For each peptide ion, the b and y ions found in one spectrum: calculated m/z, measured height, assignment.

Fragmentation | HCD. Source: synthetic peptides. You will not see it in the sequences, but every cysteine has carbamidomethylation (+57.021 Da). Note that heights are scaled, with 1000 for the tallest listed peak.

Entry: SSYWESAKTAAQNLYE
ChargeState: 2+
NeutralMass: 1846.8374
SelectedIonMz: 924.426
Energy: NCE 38
mzs: [148.060,175.071,311.124,338.135,524.214,653.257,740.289,769.368,811.326,1037.526,1040.468,1111.505,1182.543,1310.601,1424.644]
intensities: [308,150,1000,358,263,261,56,78,91,30,157,72,79,50,54]
annotation: ["y1","b2","y2","b3","b4","b5","b6","b14 2+","b7","y9","b9","b10","b11","b12","b13"]

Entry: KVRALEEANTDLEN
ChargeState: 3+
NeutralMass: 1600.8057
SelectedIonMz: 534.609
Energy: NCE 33
mzs: [133.061,228.171,262.103,284.700,349.221,384.272,413.743,449.261,455.309,506.283,556.807,568.393,614.320,670.862,697.436,735.383,826.478,897.515,1011.558,1112.606,1227.633]
intensities: [640,15,36,4,11,17,41,135,10,231,120,32,1000,124,55,46,76,65,33,7,44]
annotation: ["y1","b2","y2","b5 2+","b6 2+","b3","b7 2+","b8 2+","b4","b9 2+","b10 2+","b5","b11 2+","b12 2+","b6","b13 2+","b7","b8","b9","b10","b11"]

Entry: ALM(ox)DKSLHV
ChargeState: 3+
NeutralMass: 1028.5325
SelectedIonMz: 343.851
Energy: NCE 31
mzs: [118.086,185.128,255.145,292.182,349.695,368.229,423.213,455.261,479.755,583.356,698.383,845.419]
intensities: [138,97,1000,78,75,87,305,381,64,214,311,79]
annotation: ["y1","b2","y2","y5 2+","y6 2+","y3","y7 2+","y4","y8 2+","y5","y6","y7"]

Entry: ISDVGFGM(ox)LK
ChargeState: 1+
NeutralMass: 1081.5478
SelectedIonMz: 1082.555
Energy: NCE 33
mzs: [147.113,260.197,316.150,407.232,464.254,472.240,611.322,619.309,668.344,676.330,767.412,823.365,969.471]
intensities: [150,171,447,378,1000,236,437,256,909,340,769,232,240]
annotation: ["y1","y2","b3","y3","y4","b5","y5","b6","y6","b7","y7","b8","y9"]

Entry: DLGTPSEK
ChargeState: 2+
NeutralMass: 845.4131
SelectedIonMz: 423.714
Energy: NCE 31
mzs: [147.113,229.118,276.155,366.200,460.240,618.309,731.393]
intensities: [578,225,300,27,212,1000,98]
annotation: ["y1","b2","y2","y7 2+","y4","y6","y7"]

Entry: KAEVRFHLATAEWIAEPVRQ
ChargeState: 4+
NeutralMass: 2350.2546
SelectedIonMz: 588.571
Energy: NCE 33
mzs: [147.076,200.139,250.153,303.178,314.674,329.182,350.193,385.221,402.246,406.735,408.900,428.250,434.743,451.914,491.285,499.299,513.940,526.804,551.635,575.314,577.327,612.846,618.328,628.341,677.367,699.378,731.420,735.736,770.407,812.462,826.949,862.468,868.479,926.989,981.563,998.542,1052.600,1353.727]
intensities: [38,6,187,52,3,8,2,8,35,8,4,3,14,16,40,756,58,73,4,8,81,171,4,270,1000,760,4,5,530,64,84,40,17,6,13,6,14,14]
annotation: ["y1","b2","y4 2+","y2","y5 2+","b3","y6 2+","b10 3+","y3","y7 2+","b11 3+","b4","b7 2+","b12 3+","b8 2+","y4","b13 3+","b9 2+","b14 3+","b15 3+","b10 2+","b11 2+","b16 3+","y5","b12 2+","y6","b6","b19 3+","b13 2+","y7","b14 2+","b15 2+","b7","b16 2+","b8","y8","b9","b12"]

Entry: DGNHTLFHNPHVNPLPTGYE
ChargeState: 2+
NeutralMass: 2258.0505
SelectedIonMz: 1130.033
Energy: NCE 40
mzs: [148.060,311.124,368.145,424.158,469.193,525.205,566.246,567.260,635.789,638.289,679.330,742.345,776.383,785.358,790.871,847.413,922.417,1036.459,1133.512]
intensities: [206,241,110,351,213,622,1000,150,252,350,70,172,108,351,70,61,246,502,65]
annotation: ["y1","y2","y3","b4","y4","b5","y5","b10 2+","b11 2+","b6","y6","b13 2+","y7","b7","b14 2+","b15 2+","b8","b9","b10"]

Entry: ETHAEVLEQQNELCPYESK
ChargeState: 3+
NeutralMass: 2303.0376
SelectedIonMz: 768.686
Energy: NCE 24
mzs: [147.113,231.098,234.145,312.155,363.187,368.156,390.698,392.171,439.194,448.713,455.219,519.249,526.251,568.236,570.255,583.278,623.304,634.285,640.299,667.305,698.314,704.821,761.363,762.835,780.389,783.334,841.378,896.418,909.431,971.436,1025.461,1037.481,1037.490,1139.504,1165.548,1267.562,1279.591,1395.621,1408.634,1521.718]
intensities: [59,13,311,51,154,63,34,70,36,53,147,148,47,130,64,132,1000,88,153,365,51,476,88,26,467,818,91,569,425,33,278,215,215,362,104,104,38,17,37,40]
annotation: ["y1","b2","y2","y5 2+","y3","b3","b7 2+","y6 2+","b4","y7 2+","b8 2+","b9 2+","y4","b5","y9 2+","b10 2+","y5","y10 2+","b11 2+","b6","y11 2+","b12 2+","b13 2+","y12 2+","b7","y6","b14 2+","y7","b8","b16 2+","y8","y17 2+","b9","y9","b10","y10","b11","y11","b12","b13"]

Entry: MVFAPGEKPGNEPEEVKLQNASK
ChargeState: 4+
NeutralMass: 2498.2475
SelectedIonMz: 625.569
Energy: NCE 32
mzs: [147.113,231.116,234.145,305.182,378.185,394.735,419.225,444.269,449.222,508.790,547.281,547.283,573.312,589.979,621.838,632.994,652.001,660.367,684.352,686.359,708.031,732.365,743.381,757.053,771.892,788.462,790.076,820.418,884.465,887.531,948.987,977.497,1016.573,1026.024,1061.542,1145.616,1242.669,1639.829]
intensities: [43,333,44,18,142,37,36,55,30,21,66,66,5,11,157,7,50,98,1000,8,170,7,14,126,21,77,18,301,42,38,12,41,30,159,15,15,65,9]
annotation: ["y1","b2","y2","y3","b3","y7 2+","y4","y8 2+","b4","y9 2+","y15 3+","y5","y10 2+","y16 3+","y11 2+","y17 3+","y18 3+","y6","y19 3+","y12 2+","y20 3+","b20 3+","y13 2+","y21 3+","y14 2+","y7","y22 3+","y15 2+","y16 2+","y8","y17 2+","y18 2+","y9","y19 2+","y20 2+","y10","y11","y15"]

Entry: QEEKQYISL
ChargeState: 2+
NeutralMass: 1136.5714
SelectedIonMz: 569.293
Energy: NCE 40
mzs: [132.102,219.134,258.108,332.218,387.151,515.246,643.305,751.435,806.368,919.452]
intensities: [711,1000,122,17,100,197,88,12,103,9]
annotation: ["y1","y2","b2","y3","b3","b4","b5","y6","b6","b7"]

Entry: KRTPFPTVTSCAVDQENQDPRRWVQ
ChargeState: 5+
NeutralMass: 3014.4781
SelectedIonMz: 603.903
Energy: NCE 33
mzs: [143.105,147.076,246.145,281.165,285.203,315.690,343.534,364.216,372.545,386.251,414.740,421.243,432.224,464.274,478.757,514.798,542.786,558.314,588.325,599.807,630.372,638.329,663.306,664.329,673.848,723.382,727.425,728.358,780.896,785.871,828.473,835.406,841.479,844.925,870.924,927.541,950.940]
intensities: [2,79,15,5,6,12,23,11,4,6,57,1000,4,211,9,121,32,148,18,183,62,213,14,254,373,37,8,364,25,884,13,161,106,7,42,25,7]
annotation: ["b2 2+","y1","y2","y6 3+","b2","b5 2+","b9 3+","b6 2+","b10 3+","b3","b7 2+","y6 2+","y3","b8 2+","y7 2+","b9 2+","y8 2+","b10 2+","y4","y9 2+","b5","b11 2+","y16 3+","y10 2+","b12 2+","b13 2+","b6","y11 2+","b14 2+","y12 2+","b7","y13 2+","y6","b15 2+","y14 2+","b8","y15 2+"]